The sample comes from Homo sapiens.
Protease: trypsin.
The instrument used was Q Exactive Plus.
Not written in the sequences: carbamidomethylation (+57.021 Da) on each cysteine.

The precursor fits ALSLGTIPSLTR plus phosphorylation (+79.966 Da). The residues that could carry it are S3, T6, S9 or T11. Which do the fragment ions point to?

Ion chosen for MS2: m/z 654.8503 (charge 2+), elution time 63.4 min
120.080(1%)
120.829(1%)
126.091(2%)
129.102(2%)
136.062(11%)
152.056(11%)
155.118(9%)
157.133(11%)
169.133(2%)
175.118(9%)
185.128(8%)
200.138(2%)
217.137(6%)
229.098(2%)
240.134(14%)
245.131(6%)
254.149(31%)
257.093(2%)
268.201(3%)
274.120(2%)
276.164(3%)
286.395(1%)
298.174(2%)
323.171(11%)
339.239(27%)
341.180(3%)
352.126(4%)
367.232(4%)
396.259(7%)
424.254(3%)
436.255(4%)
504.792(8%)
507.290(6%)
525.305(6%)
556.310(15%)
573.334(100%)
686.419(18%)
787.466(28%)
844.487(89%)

A fit to b3 at 352.126, y7 at 787.466 and y8 at 844.487 is obtained with S3 and not with T6. A modification at S3 accounts for y5 at 573.334, y7 at 787.466 and y8 at 844.487, whereas one at S9 does not. S3 fits y5 at 573.334, y7 at 787.466 and y8 at 844.487; the alternative, T11, fails to. It sits on S3: ALS[Phospho]LGTIPSLTR.

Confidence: very strong, 99%
Interpreted peaks: y5 = 573.334; y8 = 844.487; b3-H3PO4 = 254.149; y7 = 787.466; y6 = 686.419; y5-NH3 = 556.310; a2 = 157.133; y1 = 175.118; b2 = 185.128; b6-H3PO4 = 525.305; b4-H3PO4 = 367.232; b3 = 352.126; b5-H3PO4 = 424.254; y2 = 276.164; internal-IPS = 298.174